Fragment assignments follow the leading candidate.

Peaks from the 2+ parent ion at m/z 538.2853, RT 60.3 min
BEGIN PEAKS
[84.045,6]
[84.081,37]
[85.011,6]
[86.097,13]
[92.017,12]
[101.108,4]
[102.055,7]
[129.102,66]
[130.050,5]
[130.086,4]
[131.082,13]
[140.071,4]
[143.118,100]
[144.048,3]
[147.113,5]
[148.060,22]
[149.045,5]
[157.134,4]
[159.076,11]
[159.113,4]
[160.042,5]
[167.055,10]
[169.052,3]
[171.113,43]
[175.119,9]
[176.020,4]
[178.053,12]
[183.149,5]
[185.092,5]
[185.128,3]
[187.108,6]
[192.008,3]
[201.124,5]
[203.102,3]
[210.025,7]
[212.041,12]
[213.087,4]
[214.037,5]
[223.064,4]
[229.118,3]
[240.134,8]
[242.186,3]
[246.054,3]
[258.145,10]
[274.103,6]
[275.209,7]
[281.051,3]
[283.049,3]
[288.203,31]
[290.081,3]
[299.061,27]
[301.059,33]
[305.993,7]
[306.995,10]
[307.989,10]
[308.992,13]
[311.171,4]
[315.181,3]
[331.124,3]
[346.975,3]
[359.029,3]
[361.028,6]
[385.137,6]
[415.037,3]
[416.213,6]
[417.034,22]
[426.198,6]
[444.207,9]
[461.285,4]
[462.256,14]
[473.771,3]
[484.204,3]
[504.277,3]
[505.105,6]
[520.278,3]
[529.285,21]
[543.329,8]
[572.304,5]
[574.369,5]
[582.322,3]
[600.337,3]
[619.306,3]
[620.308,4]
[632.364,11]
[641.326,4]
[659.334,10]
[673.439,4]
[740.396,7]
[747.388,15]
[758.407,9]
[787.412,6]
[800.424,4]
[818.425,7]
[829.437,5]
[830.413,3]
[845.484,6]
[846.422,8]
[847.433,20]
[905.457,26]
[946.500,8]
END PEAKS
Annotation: 148.06 = y1, 462.26 = y4, 632.36 = y6, 747.39 = y7, 818.43 = y8, 905.46 = y9, 171.11 = b2, 258.15 = b3, 444.21 = b5, 829.44 = b9, 130.05 = y1-H2O, 229.12 = y2-H2O, 240.13 = b3-H2O, 311.17 = b4-H2O, 426.20 = b5-H2O, 143.12 = a2, 416.21 = a5, 529.29 = p-H2O 2+, 274.10 = internal-SAD, 331.12 = internal-SADG, 84.05 = immonium E-H2O, 84.08 = immonium K-NH3, 86.10 = immonium L/I, 101.11 = immonium K, 102.06 = immonium E
Proposed peptide: AVSADGLKSVE (confidence 99%)
Theoretical neutral mass: 1074.5557 Da
Cleavages seen: 7 of 10
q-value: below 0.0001
Taxon: Pseudomonas aeruginosa

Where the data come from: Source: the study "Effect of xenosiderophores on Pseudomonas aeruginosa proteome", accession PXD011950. Origin (species): Pseudomonas aeruginosa PAO1. Sample details: strain: PAO1; material: cell lysate; medium: iron-starvation medium. Proteolysis was carried out with trypsin. Instrument: Q Exactive.